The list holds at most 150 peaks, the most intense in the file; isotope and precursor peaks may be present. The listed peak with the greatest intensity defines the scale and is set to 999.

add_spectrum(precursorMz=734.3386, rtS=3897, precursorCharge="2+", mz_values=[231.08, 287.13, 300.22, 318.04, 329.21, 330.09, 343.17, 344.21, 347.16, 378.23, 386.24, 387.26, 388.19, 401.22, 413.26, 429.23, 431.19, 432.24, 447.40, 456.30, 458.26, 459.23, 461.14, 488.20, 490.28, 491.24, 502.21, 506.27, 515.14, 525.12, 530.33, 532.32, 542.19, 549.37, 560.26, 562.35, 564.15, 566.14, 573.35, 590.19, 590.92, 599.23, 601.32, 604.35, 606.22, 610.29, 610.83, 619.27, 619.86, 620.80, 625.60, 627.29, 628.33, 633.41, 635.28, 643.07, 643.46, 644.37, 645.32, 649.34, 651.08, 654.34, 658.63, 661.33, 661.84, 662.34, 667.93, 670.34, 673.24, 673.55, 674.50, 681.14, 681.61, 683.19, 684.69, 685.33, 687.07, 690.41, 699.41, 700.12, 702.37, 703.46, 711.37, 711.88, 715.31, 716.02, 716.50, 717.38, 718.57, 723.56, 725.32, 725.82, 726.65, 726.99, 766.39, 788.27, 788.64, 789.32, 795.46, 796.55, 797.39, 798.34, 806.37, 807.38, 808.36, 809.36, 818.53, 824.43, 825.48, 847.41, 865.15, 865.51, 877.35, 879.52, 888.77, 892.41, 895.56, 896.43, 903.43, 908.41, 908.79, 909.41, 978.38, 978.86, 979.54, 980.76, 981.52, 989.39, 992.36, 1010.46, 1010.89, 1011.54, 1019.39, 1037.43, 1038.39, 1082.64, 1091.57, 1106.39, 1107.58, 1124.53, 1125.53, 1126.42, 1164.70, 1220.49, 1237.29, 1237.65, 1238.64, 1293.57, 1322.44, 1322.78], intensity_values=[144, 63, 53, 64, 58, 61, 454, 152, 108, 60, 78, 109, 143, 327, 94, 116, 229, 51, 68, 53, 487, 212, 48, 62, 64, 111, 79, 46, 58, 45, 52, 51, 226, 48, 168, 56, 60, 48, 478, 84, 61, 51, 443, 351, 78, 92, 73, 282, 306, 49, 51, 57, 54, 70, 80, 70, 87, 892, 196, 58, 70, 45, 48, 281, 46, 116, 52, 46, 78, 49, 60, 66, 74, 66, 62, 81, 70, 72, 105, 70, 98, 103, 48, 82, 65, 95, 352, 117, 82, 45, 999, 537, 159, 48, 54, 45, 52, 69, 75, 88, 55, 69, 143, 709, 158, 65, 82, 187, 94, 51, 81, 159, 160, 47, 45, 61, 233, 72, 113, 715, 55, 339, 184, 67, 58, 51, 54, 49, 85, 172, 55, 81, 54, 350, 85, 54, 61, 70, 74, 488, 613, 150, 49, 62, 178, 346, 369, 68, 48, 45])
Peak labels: 343.17 -> y3, 458.26 -> y4, 573.35 -> y5, 644.37 -> y6, 807.38 -> y7, 908.41 -> y8, 1037.43 -> y9, 1124.53 -> y10, 1237.65 -> y11, 619.27 -> y11++, 231.08 -> b2, 344.21 -> b3, 431.19 -> b4, 560.26 -> b5, 661.33 -> b6, 824.43 -> b7, 895.56 -> b8, 1010.46 -> b9, 1125.53 -> b10, 1293.57 -> b12, 627.29 -> y6-NH3, 413.26 -> b4-H2O, 542.19 -> b5-H2O, 806.37 -> b7-H2O, 877.35 -> b8-H2O, 992.36 -> b9-H2O, 532.32 -> a5, 725.32 -> precursor-H2O++, 432.24 -> b4 isotope, 645.32 -> y6 isotope, 808.36 -> y7 isotope, 825.48 -> b7 isotope, 896.43 -> b8 isotope, 1038.39 -> y9 isotope, 1126.42 -> b10 isotope
Peptide candidates:
1. MVLSETYADDPAR: 0.99
Mods: none | Precursor mass error: -5.8 ppm | Protein's organism: Prymnesium parvum | Termini: one end was not made by the enzyme

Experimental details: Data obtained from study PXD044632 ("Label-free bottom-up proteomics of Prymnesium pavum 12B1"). Origin (species): Prymnesium parvum. Bottom-up label-free proteomics of the haptophyte alga Prymnesium parvum strain 12B1, aimed at finding tryptic peptides that confirm expression of the putative giant PKZILLA polyketide synthase proteins. One cell pellet was digested and injected three times as technical replicates. The protease used was trypsin. Recorded with CID fragmentation (instrument: Orbitrap Fusion). Fragment masses are of low resolution, good to about 0.5 m/z.